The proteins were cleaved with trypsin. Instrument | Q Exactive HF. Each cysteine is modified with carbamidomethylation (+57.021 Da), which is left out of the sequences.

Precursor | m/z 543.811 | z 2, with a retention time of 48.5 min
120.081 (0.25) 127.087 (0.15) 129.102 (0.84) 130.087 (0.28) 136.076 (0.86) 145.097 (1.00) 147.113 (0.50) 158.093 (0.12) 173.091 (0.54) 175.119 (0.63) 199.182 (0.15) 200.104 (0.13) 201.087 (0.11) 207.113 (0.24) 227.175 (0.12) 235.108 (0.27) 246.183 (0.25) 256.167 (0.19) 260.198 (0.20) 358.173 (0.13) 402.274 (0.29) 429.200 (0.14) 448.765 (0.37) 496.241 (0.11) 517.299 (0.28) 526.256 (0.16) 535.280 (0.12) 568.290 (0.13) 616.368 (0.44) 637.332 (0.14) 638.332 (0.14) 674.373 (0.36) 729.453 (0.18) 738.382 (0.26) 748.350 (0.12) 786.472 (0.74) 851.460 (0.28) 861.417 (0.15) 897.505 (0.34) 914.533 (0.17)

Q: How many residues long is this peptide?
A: Residue count: 11.

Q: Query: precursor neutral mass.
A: Applying (m/z − 1.00728) × 2 yields 1085.607 Da.

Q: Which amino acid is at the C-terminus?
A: K, lysine.

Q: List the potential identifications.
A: TAQGIVDAALK
Chance of being right: 99%
Could also be: none close

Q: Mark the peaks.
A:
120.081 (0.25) [?] 127.087 (0.15) [?] 129.102 (0.84) [y(1)-H2O] 130.087 (0.28) [y(1)-NH3] 136.076 (0.86) [?] 145.097 (1.00) [a(2)] 147.113 (0.50) [y(1)] 158.093 (0.12) [?] 173.091 (0.54) [b(2)] 175.119 (0.63) [?] 199.182 (0.15) [?] 200.104 (0.13) [internal-AQ] 201.087 (0.11) [?] 207.113 (0.24) [?] 227.175 (0.12) [?] 235.108 (0.27) [?] 246.183 (0.25) [?] 256.167 (0.19) [internal-AAL] 260.198 (0.20) [y(2)] 358.173 (0.13) [b(4)] 402.274 (0.29) [y(4)] 429.200 (0.14) [?] 448.765 (0.37) [y(9)-H2O^2] 496.241 (0.11) [?] 517.299 (0.28) [y(5)] 526.256 (0.16) [?] 535.280 (0.12) [?] 568.290 (0.13) [?] 616.368 (0.44) [y(6)] 637.332 (0.14) [?] 638.332 (0.14) [?] 674.373 (0.36) [?] 729.453 (0.18) [y(7)] 738.382 (0.26) [b(8)-H2O] 748.350 (0.12) [?] 786.472 (0.74) [y(8)] 851.460 (0.28) [?] 861.417 (0.15) [?] 897.505 (0.34) [y(9)-NH3] 914.533 (0.17) [y(9)]

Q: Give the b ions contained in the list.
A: b2 and b4.